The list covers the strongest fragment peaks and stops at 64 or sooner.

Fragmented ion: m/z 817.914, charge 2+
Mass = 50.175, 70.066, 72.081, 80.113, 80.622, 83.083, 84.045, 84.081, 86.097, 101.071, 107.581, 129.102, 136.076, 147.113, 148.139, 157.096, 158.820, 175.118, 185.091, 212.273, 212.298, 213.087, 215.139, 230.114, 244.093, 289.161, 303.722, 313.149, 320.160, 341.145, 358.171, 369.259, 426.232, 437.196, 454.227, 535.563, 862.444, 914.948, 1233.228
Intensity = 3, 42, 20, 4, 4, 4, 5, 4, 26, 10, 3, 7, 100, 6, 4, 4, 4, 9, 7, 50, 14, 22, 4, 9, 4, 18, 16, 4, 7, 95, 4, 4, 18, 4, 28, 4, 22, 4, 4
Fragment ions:
70.07,immonium P
72.08,immonium V
84.05,immonium E-18
86.10,immonium L/I
101.07,immonium Q
129.10,a2
136.08,immonium Y
157.10,b2
175.12,y1
185.09,int. PD-28
213.09,int. PD
244.09,int. DQ
289.16,y2
320.16,b3
341.15,int. PDQ
454.23,int. PDQI
862.44,y7
Best candidate: VGYPDQIPAYLENR
Conf.: highly likely
Mods: none
Molecular formula: C74H111N19O23
Theoretical neutral mass: 1633.8100 Da
Share of listed intensity explained: 71%
Bond coverage: 5 of 13
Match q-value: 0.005
Protein match: Neutral endopeptidase O (FTRO_0070370, A0A3F3H2L5)
Residues: 378-391
Order taken from the database: V1-G2, P4-I7, P8-E12

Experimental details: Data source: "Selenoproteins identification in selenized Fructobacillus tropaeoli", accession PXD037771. The sample was taken from Fructobacillus tropaeoli. The sample: strain: CRL 2034; material: cell-free extract; medium: MRSf; time: 24 h growth; extract: size-exclusion chromatography selenium peak fraction, trypsin digest. Digestion enzyme: trypsin. Precursors were fragmented using HCD; instrument: Q Exactive HF.